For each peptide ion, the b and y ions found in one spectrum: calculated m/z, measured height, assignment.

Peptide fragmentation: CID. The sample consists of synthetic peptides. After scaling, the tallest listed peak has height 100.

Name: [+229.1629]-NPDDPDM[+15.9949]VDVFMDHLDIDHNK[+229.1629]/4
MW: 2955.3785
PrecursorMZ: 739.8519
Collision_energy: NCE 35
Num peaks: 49
314.19 16 y3(2+)
344.21 12 b1
361.87 3 y7(3+)
371.71 3 y4(2+)
376.28 16 y1
407.56 3 y8(3+)
428.25 21 y5(2+)
485.76 9 y6(2+)
489.58 5 y10(3+)
490.32 26 y2
538.60 14 y11(3+)
542.30 9 y7(2+)
556.29 19 b3
571.63 12 y12(3+)
609.97 10 y13(3+)
610.83 28 y8(2+)
627.38 21 y3
642.99 10 y14(3+)
668.35 28 y9(2+)
671.32 100 b4
692.00 21 y15(3+)
742.40 5 y4
762.70 50 y17(3+)
768.37 2 b5
801.04 7 y18(3+)
807.40 79 y11(2+)
823.03 9 b19(3+)
839.38 3 y19(3+)
855.49 9 y5
856.93 40 y12(2+)
861.04 7 b20(3+)
871.73 10 y20(3+)
883.40 52 b6
914.45 88 y13(2+)
937.40 2 b14(2+)
963.98 29 y14(2+)
970.52 7 y6
993.94 3 b15(2+)
1030.43 12 b7
1037.50 7 y15(2+)
1051.46 28 b16(2+)
1083.60 3 y7
1095.01 3 y16(2+)
1129.50 3 b8
1143.54 2 y17(2+)
1165.51 16 b18(2+)
1220.66 2 y8
1244.53 5 b9
1343.60 2 b10

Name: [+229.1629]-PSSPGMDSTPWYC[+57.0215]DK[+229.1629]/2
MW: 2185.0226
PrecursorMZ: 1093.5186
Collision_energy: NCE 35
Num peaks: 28
376.28 33 y1
414.26 10 b2
491.30 9 y2
501.29 23 b3
651.33 15 y3
655.36 6 b5
700.82 1 y9(2+)
786.40 10 b6
814.40 21 y4
843.38 4 y12(2+)
886.89 1 y13(2+)
901.43 100 b7
988.46 15 b8
1000.48 6 y5
1097.53 14 y6
1186.56 1 b10
1198.58 7 y7
1285.61 76 y8
1372.64 8 b11
1400.64 9 y9
1531.68 3 y10
1535.70 8 b12
1588.70 3 y11
1685.75 33 y12
1695.73 3 b13
1772.78 3 y13
1810.76 30 b14
1859.81 2 y14

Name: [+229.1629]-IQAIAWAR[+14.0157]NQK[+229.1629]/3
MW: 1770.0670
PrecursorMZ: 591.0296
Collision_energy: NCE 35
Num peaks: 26
188.64 3 y1(2+)
309.69 1 y3(2+)
343.25 18 b1
376.28 17 y1
394.75 6 y4(2+)
430.27 6 y5(2+)
471.31 15 b2
504.33 12 y2
523.31 8 y6(2+)
542.35 19 b3
558.83 35 y7(2+)
577.36 55 b8(2+)
615.37 15 y8(2+)
618.38 34 y3
634.38 8 b9(2+)
650.89 23 y9(2+)
655.43 19 b4
698.41 10 b10(2+)
714.92 100 y10(2+)
726.47 41 b5
788.49 1 y4
859.53 3 y5
912.55 9 b6
983.59 14 b7
1045.61 2 y6
1116.65 2 y7

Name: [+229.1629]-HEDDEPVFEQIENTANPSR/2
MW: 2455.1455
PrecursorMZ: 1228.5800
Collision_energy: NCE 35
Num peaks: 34
359.20 2 y3
367.23 6 b1
473.25 2 y4
496.27 9 b2
544.28 4 y5
611.30 48 b3
645.33 4 y6
664.30 1 b9(2+)
726.33 100 b4
728.33 2 b10(2+)
759.37 25 y7
801.40 1 y14(2+)
855.37 41 b5
888.42 11 y8
952.42 3 b6
1001.50 9 y9
1049.48 1 b16(2+)
1051.49 17 b7
1129.56 19 y10
1198.56 13 b8
1258.60 12 y11
1327.60 18 b9
1405.67 21 y12
1455.66 10 b10
1504.74 3 y13
1568.74 8 b11
1601.79 63 y14
1697.79 13 b12
1730.83 61 y15
1811.83 3 b13
1845.86 35 y16
1912.88 1 b14
1960.89 12 y17
1983.91 2 b15

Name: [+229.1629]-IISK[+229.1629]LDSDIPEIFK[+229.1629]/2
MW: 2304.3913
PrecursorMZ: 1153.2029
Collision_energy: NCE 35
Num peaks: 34
343.25 2 b1
376.28 9 y1
456.34 3 b2
523.34 16 y2
543.37 1 b3
636.43 15 y3
665.90 9 b8(2+)
722.44 5 b9(2+)
765.47 2 y4
770.97 1 b10(2+)
835.49 6 b11(2+)
862.52 59 y5
882.02 2 y11(2+)
892.03 3 b12(2+)
900.63 11 b4
925.54 8 y12(2+)
965.57 4 b13(2+)
975.61 69 y6
982.08 13 y13(2+)
1013.71 10 b5
1090.63 5 y7
1128.74 67 b6
1177.67 46 y8
1215.77 3 b7
1292.69 11 y9
1330.80 100 b8
1405.78 9 y10
1443.88 44 b9
1669.98 13 b11
1763.04 2 y11
1783.06 12 b12
1850.07 7 y12
1930.13 9 b13
1963.15 5 y13

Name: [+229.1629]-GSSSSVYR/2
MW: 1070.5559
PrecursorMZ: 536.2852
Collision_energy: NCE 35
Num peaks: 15
175.12 22 y1
287.19 4 b1
338.18 4 y2
374.22 6 b2
393.19 2 y7(2+)
437.25 3 y3
461.26 8 b3
524.28 16 y4
548.29 6 b4
611.31 7 y5
635.32 38 b5
698.35 10 y6
734.39 100 b6
785.38 9 y7
897.45 46 b7

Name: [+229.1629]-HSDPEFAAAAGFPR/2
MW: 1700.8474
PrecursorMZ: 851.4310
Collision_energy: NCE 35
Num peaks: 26
367.23 5 b1
454.26 4 b2
476.26 1 y4
507.25 3 b7(2+)
542.77 3 b8(2+)
547.30 1 y5
569.29 68 b3
578.29 3 b9(2+)
618.34 2 y6
642.31 2 b11(2+)
668.32 1 y13(2+)
689.37 2 y7
760.41 2 y8
764.38 2 b13(2+)
795.38 6 b5
907.48 7 y9
942.45 1 b6
1013.49 2 b7
1084.53 2 b8
1133.57 100 y11
1155.56 1 b9
1226.60 1 b10
1248.60 4 y12
1283.62 1 b11
1335.63 9 y13
1430.69 2 b12

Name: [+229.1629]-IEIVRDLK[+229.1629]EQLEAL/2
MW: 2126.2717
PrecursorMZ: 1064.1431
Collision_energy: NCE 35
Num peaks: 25
343.25 1 b1
472.30 4 b2
534.83 2 b7(2+)
573.32 2 y5
585.38 4 b3
684.45 4 b4
713.46 9 b8(2+)
722.42 1 y10(2+)
771.96 2 y11(2+)
777.98 24 b9(2+)
828.50 15 y12(2+)
840.55 5 b5
842.01 48 b10(2+)
893.02 3 y13(2+)
898.56 29 b11(2+)
955.58 32 b6
963.08 100 b12(2+)
998.60 57 b13(2+)
1172.71 21 y8
1287.74 4 y9
1425.92 3 b8
1443.84 2 y10
1554.96 2 b9
1655.99 1 y12
1785.03 2 y13

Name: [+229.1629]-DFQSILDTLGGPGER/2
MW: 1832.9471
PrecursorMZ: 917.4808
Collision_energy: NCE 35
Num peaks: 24
343.19 4 y7(2+)
345.20 12 b1
458.24 5 y4
492.27 9 b2
515.26 5 y5
572.28 11 y6
620.32 18 b3
685.36 5 y7
707.36 14 b4
786.41 100 y8
820.44 18 b5
901.44 14 y9
933.52 11 b6
1014.52 20 y10
1048.55 86 b7
1127.61 9 y11
1149.60 7 b8
1214.64 21 y12
1262.68 7 b9
1319.70 9 b10
1342.70 7 y13
1376.73 9 b11
1489.76 20 y14
1659.84 9 b14

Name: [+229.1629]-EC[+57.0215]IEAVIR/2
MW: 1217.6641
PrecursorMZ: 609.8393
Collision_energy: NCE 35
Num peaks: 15
175.12 11 y1
229.66 1 y4(2+)
288.20 4 y2
359.21 23 b1
387.27 4 y3
458.31 96 y4
519.24 23 b2
587.35 22 y5
632.33 19 b3
700.44 13 y6
761.37 100 b4
832.41 69 b5
860.47 41 y7
931.48 90 b6
1044.56 45 b7

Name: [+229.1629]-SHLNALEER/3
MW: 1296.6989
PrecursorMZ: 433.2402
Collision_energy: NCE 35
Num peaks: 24
175.12 18 y1
217.11 1 y3(2+)
227.63 15 b2(2+)
273.65 3 y4(2+)
284.18 14 b3(2+)
304.16 53 y2
309.17 1 y5(2+)
317.20 9 b1
341.20 100 b4(2+)
366.19 14 y6(2+)
376.72 93 b5(2+)
422.73 26 y7(2+)
433.20 2 y3
454.26 73 b2
491.26 2 y8(2+)
497.78 37 b7(2+)
546.29 33 y4
562.30 7 b8(2+)
567.35 21 b3
617.33 36 y5
681.39 2 b4
731.37 36 y6
752.43 3 b5
844.45 2 y7

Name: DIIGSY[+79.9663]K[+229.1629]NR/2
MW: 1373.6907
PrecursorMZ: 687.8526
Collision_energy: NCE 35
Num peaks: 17
229.12 2 b2
289.16 2 y2
342.20 1 b3
399.22 1 b4
445.23 3 y4(2+)
486.26 1 b5
488.74 4 y5(2+)
517.26 28 y6(2+)
573.80 36 y7(2+)
630.34 100 y8(2+)
646.42 10 y3
889.45 2 y4
976.48 3 y5
1033.50 10 y6
1086.54 2 b7
1146.59 3 y7
1200.59 9 b8